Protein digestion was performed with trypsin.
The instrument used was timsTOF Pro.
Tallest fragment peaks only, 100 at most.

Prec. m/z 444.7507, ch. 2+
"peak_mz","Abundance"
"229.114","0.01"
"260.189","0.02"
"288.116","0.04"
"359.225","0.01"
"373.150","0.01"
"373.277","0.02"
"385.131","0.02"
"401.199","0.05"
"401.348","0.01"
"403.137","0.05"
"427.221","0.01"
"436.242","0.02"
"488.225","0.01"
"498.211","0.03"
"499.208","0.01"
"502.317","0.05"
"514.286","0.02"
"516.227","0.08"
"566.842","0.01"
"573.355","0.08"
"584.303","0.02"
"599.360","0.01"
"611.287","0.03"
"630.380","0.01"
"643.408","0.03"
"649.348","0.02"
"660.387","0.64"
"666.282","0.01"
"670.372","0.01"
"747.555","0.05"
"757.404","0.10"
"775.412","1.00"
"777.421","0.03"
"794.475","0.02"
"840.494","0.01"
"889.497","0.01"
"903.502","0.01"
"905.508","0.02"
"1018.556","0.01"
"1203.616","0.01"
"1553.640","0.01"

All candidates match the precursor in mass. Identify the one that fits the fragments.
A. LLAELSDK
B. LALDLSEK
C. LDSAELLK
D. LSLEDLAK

C

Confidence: 0.99
Fragment ions: b2 (229.11), int. SAE (288.12), y3 (373.28), int. SAEL (401.20), precursor-NH3++ (436.24), b5-H2O (498.21), y4 (502.32), b5 (516.23), y5 (573.36), y6 (660.39), y7-H2O (757.40), y7 (775.41)